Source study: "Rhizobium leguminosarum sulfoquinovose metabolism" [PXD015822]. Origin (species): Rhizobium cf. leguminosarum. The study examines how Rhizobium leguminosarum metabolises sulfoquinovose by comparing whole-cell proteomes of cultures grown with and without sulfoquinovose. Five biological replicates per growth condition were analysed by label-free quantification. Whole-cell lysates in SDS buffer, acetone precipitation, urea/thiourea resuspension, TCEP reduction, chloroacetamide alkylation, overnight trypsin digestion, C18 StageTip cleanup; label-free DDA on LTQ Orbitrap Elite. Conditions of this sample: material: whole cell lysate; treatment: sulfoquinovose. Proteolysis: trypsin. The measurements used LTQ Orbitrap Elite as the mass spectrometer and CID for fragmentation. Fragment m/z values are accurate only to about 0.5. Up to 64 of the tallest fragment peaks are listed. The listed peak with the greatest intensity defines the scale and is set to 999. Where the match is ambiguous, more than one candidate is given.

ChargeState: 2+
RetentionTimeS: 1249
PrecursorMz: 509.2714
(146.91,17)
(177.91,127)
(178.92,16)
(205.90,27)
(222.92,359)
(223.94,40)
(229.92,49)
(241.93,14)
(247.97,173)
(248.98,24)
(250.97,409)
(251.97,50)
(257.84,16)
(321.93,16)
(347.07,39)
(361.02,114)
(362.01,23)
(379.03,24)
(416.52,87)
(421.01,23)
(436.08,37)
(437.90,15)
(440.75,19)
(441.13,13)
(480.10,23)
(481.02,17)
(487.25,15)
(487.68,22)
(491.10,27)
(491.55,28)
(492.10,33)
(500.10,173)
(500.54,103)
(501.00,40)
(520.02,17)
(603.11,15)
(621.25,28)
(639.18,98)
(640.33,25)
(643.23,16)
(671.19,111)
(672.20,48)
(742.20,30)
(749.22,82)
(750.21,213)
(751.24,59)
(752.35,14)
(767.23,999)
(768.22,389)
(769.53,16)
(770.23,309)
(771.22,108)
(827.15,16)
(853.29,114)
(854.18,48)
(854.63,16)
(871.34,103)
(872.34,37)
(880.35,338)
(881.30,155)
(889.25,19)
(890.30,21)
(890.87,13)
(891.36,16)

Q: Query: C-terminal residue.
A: K, that is, lysine.

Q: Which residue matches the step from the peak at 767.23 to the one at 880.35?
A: The spacing of 113.12 matches leucine or isoleucine (L/I), whose residue mass is 113.08.

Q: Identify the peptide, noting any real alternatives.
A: HIQEYVTK (very high)

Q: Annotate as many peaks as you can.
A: 767.23 y6; 250.97 b2; 768.22 y6 M+1; 222.92 a2; 880.35 y7; 770.23 b6; 750.21 y6-NH3; 500.10 prec-H2O++; 247.97 y2; 881.30 y7 M+1; 853.29 b7-H2O; 361.02 b3-H2O; 671.19 b5; 771.22 b6 M+1; 871.34 b7; 639.18 y5; 749.22 y6-H2O; 751.24 y6-NH3 M+1; 229.92 y2-H2O; 672.20 b5 M+1; 347.07 y3; 872.34 b7 M+1; 492.10 y4-H2O; 742.20 a6; 621.25 y5-H2O; 491.10 b4-NH3; 640.33 y5 M+1; 379.03 b3; 480.10 a4

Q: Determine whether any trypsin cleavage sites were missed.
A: None were missed.

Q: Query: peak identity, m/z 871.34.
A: The ion b7 gives the peak at m/z 871.34; it corresponds to the first 7 residues (HIQEYVT), charge 1+.